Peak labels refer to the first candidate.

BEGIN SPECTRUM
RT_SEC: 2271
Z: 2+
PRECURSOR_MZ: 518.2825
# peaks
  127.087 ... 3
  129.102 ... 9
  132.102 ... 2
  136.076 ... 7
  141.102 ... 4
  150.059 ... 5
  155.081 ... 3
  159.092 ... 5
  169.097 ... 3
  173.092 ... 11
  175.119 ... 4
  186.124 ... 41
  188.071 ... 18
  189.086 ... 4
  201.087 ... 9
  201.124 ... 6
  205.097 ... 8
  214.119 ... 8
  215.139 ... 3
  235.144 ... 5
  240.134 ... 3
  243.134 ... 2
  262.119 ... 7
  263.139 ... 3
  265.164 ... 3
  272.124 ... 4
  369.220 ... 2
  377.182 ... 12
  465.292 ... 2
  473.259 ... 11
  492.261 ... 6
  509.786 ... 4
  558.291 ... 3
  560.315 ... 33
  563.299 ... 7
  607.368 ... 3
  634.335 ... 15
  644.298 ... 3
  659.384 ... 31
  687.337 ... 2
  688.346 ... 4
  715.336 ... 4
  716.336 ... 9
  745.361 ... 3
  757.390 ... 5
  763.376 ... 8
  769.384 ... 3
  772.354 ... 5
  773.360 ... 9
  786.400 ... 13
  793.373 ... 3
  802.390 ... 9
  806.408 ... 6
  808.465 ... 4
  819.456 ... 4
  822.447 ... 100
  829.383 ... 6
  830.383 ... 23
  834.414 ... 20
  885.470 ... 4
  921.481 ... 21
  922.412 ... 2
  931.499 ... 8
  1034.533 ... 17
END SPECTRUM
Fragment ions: 175.119: y1 | 560.315: y5 | 659.384: y6 | 822.447: y7 | 214.119: b2 | 377.182: b3 | 558.291: b5-NH3 | 186.124: a2 | 201.124: internal-VT | 235.144: internal-VY-CO | 263.139: internal-VY | 136.076: immonium Y
Best hit: NVYVVTQGR
ID confidence: 98%
Chemical formula: C45H74N14O14; Calculated mass: 1034.5509 Da; Explained intensity: 42%; Cleavages seen: 4 of 8; Taxon: Homo sapiens; Precursor neutral mass: 1034.550 Da; Residues whose order the peaks leave open: N1-V2, V5-G8
Likely co-fragmented peptide: REAEGTAGGW (2+, m/z 517.24): 205.097: y1 | 262.119: y2 | 644.298: b6 | 715.336: b7 | 772.354: b8 | 829.383: b9

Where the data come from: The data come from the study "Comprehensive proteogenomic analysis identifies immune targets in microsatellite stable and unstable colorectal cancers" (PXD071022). Source species: Homo sapiens. Sample conditions: material: primary tumor tissue (colon); clinical group: colorectal adenocarcinoma; extract: HLA class I peptides (W6/32 immunoprecipitation). Digestion protocol: none (no protease). Measurements were performed with Orbitrap Ascend as the instrument.